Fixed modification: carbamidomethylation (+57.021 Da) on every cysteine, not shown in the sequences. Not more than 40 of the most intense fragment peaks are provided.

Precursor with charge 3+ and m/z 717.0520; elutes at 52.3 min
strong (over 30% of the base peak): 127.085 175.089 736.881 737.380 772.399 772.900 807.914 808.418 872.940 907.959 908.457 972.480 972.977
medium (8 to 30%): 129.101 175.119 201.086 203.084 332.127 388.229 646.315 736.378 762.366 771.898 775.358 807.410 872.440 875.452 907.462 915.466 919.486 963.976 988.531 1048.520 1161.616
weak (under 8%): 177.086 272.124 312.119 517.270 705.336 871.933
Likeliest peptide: KFEEDLLLLEDQNSKLSK - 90%
Bonds covered: 6 of 17; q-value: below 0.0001; From protein: Myosin-14 (MYH14, Q7Z406); Location: 999-1016; Protein's organism: Homo sapiens; Stretches of unproven order: K1-L6, D11-Q12, N13-K18
Assignments: 737.38 b12++ | 762.37 b6 | 875.45 b7 | 919.49 y8 | 988.53 b8 | 1048.52 y9 | 1161.62 y10
Likely also present: AMEAEAAGLREQLEEEAAAR [z=3] - 175.12 y1 | 203.08 b2 | 332.13 b3 | 388.23 y4 | 517.27 y5 | 646.32 y6 | 775.36 y7

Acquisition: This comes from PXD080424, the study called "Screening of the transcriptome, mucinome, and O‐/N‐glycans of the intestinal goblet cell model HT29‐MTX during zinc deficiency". Organism of origin: Homo sapiens. For digestion, trypsin was used. The mass spectrometer used was Orbitrap Eclipse, with HCD as the fragmentation method.